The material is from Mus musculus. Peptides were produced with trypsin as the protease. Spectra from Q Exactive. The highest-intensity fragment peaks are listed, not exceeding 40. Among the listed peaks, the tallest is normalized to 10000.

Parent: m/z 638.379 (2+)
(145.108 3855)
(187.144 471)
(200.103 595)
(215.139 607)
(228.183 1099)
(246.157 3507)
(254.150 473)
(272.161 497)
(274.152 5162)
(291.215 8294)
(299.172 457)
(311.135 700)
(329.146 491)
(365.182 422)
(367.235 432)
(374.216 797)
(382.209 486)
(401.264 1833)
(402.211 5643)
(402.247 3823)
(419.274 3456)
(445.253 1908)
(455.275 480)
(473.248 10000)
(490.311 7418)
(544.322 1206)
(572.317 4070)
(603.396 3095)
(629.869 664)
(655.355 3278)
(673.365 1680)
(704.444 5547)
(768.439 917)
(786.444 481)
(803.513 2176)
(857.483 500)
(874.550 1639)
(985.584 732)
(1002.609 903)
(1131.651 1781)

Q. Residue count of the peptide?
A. 9 residues.

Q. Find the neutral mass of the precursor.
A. (m/z − 1.00728) × 2 = 1274.743 Da.

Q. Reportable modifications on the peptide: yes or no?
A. Yes: an iTRAQ 4-plex tag on the N-terminus and an iTRAQ 4-plex tag on K9.

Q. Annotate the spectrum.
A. intact tag (145.11) | int TL-CO (187.14) | int QA (200.10) | int TL (215.14) | a(1) (246.16) | int AVT-H2O (254.15) | int AVT (272.16) | b(1) (274.15) | y(1) (291.22) | int QAV (299.17) | a(2) (374.22) | y(2)-H2O (401.26) | b(2) (402.21) | y(2)-NH3 (402.25) | y(2) (419.27) | a(3) (445.25) | b(3) (473.25) | y(3) (490.31) | a(4) (544.32) | b(4) (572.32) | y(4) (603.40) | precursor-NH3++ (629.87) | b(5)-H2O (655.36) | b(5) (673.37) | y(5) (704.44) | b(6)-H2O (768.44) | b(6) (786.44) | y(6) (803.51) | b(7) (857.48) | y(7) (874.55) | y(8)-NH3 (985.58) | y(8) (1002.61)

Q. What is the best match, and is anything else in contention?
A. {"(+144.10)-EQAVTLAQK(+144.10)": 0.99}